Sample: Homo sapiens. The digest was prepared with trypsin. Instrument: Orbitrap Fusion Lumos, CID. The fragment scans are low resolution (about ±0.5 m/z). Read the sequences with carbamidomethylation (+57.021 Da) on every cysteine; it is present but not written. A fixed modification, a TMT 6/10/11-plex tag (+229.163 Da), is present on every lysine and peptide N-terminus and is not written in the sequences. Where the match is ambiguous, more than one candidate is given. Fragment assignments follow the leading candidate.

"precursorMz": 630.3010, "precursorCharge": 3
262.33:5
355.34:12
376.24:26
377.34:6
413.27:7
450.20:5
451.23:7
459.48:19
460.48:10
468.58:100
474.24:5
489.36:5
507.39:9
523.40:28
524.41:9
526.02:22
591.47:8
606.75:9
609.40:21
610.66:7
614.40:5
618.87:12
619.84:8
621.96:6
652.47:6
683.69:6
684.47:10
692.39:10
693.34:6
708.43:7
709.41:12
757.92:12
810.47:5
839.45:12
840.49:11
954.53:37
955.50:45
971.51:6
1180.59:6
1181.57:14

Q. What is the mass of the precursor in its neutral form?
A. 1887.881 Da, i.e. (m/z − 1.00728) × 3.

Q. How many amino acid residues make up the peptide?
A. Number of residues: 11.

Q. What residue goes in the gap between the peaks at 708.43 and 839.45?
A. It works out to 131.02, which fits methionine (M) (residue mass 131.04).

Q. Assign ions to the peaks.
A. 376.24 -> y1, 523.40 -> y2, 262.33 -> y2 2+, 652.47 -> y3, 709.41 -> y4, 355.34 -> y4 2+, 468.58 -> y6 2+, 526.02 -> y7 2+, 1181.57 -> y8, 591.47 -> y8 2+, 684.47 -> y9 2+, 708.43 -> b3, 839.45 -> b4, 954.53 -> b5, 1180.59 -> b7, 692.39 -> y4-NH3, 459.48 -> y6-H2O 2+, 377.34 -> y1 isotope, 524.41 -> y2 isotope, 693.34 -> y4-NH3 isotope

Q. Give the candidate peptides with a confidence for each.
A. EYWMDPEGEM[Oxidation]K, secure, 99%